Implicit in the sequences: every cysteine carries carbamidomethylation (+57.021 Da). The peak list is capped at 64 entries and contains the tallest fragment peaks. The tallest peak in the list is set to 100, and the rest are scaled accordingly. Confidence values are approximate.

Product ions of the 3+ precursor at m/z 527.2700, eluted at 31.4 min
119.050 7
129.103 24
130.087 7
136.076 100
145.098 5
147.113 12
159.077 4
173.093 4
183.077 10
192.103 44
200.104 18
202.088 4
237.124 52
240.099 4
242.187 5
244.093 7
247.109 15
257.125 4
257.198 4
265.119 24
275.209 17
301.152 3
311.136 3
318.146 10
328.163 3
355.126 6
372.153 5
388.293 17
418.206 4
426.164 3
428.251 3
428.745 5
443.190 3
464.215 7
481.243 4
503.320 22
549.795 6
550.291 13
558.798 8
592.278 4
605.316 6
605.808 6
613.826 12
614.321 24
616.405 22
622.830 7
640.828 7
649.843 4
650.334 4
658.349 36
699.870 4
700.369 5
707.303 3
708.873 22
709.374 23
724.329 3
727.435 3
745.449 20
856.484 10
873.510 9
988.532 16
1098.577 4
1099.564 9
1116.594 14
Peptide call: YTAQQDQELDIKK
Assignment confidence: confident
Modifications: none; Formula: C68H110N18O25; Precursor error: -0.5 ppm; Share of listed intensity explained: 84%; Cleavages seen: 12 of 12; From protein: Cytoplasmic protein NCK2 (NCK2, O43639)
Identified fragments: 129.103: y1-H2O, 130.087: y1-NH3, 136.076: imm. Y, 145.098: internal TA-CO, 147.113: y1, 173.093: internal TA, 200.104: internal AQ, 237.124: a2, 242.187: internal IK, 244.093: internal QD, 247.109: b2-H2O, 257.125: internal QQ, 257.198: y2-H2O, 265.119: b2, 275.209: y2, 301.152: internal TAQ, 318.146: b3-H2O, 328.163: internal AQQ, 372.153: internal QQD, 388.293: y3, 428.251: y7-H2O^2, 428.745: y7-NH3^2, 443.190: internal AQQD, 464.215: b4, 503.320: y4, 549.795: y9-H2O^2, 550.291: y9-NH3^2, 558.798: y9^2, 592.278: b5, 613.826: y10-H2O^2, 614.321: y10-NH3^2, 616.405: y5, 622.830: y10^2, 658.349: y11^2, 699.870: y12-H2O^2, 700.369: y12-H2O^2 iso1, 707.303: b6, 708.873: y12^2, 709.374: y12^2 iso1, 727.435: y6-H2O, 745.449: y6, 856.484: y7-NH3, 873.510: y7, 988.532: y8, 1098.577: y9-H2O, 1099.564: y9-NH3, 1116.594: y9

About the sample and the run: Source species: Homo sapiens. The method of fragmentation was HCD.